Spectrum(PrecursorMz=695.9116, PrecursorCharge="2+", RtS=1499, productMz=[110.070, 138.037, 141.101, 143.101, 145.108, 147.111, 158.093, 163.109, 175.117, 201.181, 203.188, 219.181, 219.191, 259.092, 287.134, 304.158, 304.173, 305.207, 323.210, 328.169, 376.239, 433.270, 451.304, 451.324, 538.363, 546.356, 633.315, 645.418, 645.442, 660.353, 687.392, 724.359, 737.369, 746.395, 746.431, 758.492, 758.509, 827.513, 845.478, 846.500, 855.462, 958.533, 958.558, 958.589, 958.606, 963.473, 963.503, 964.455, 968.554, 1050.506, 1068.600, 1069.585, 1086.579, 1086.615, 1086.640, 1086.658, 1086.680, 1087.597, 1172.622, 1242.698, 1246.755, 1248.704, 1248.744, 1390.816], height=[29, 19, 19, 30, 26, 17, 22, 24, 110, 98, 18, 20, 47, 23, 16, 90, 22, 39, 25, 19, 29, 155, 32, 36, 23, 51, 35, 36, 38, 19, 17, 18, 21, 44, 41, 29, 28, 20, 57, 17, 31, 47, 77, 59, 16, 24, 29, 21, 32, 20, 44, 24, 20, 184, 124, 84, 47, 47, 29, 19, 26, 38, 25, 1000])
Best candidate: (+304.21)-QLVLSLEER (high, 99%)
Mods: an iTRAQ 8-plex tag on the N-terminus; Monoisotopic mass: 1389.8134 Da; Error: -3.4 ppm; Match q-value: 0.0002; Residues the ladder does not order: S5-L6
Ion assignments:
  158.093 y1-NH3
  175.117 y1
  287.134 y2-NH3
  304.158 y2
  433.270 b1
  546.356 b2
  633.315 y5
  645.418 b3
  687.392 parent-NH3++
  746.395 y6
  758.509 b4
  827.513 b5-H2O
  845.478 y7
  958.558 y8
  958.606 b6
  1390.816 parent

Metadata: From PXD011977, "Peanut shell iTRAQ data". The sample originates from Arachis hypogaea. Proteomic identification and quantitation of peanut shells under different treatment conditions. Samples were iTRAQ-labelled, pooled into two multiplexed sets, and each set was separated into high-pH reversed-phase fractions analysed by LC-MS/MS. Recorded for this sample: run type: fraction series; material: shell; extract: high-pH reversed-phase peptide fraction; itraq channels: mixed treatment conditions. Peptides were produced with trypsin as the protease. Instrument for these spectra: TripleTOF 5600.